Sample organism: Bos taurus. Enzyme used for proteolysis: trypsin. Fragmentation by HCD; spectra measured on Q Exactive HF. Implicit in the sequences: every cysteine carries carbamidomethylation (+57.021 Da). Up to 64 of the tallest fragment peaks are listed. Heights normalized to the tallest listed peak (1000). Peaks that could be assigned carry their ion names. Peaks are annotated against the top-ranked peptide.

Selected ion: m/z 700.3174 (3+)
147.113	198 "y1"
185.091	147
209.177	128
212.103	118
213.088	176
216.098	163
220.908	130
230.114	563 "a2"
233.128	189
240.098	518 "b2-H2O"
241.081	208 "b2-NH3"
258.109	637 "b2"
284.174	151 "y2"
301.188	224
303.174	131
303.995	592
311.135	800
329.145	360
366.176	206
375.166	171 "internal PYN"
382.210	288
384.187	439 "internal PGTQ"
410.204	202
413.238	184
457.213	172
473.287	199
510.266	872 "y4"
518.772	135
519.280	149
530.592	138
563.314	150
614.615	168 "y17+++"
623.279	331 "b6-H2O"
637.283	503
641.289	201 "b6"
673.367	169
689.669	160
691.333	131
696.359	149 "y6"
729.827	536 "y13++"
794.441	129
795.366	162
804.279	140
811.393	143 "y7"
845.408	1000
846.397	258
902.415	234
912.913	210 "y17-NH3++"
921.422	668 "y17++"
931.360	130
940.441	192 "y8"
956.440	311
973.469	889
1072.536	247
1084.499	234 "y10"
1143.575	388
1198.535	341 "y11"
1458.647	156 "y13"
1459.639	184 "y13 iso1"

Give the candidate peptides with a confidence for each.
#1 QEPGTQPYNGSEDSVPEHK (99%)
Another precursor seems to contribute: EQAVQGDAEGLQR (2+), giving b3 (329.145) | y4 (473.287) | y6 (673.367) | y8 (845.408) | y9 (973.469) | y10 (1072.536) | y11 (1143.575)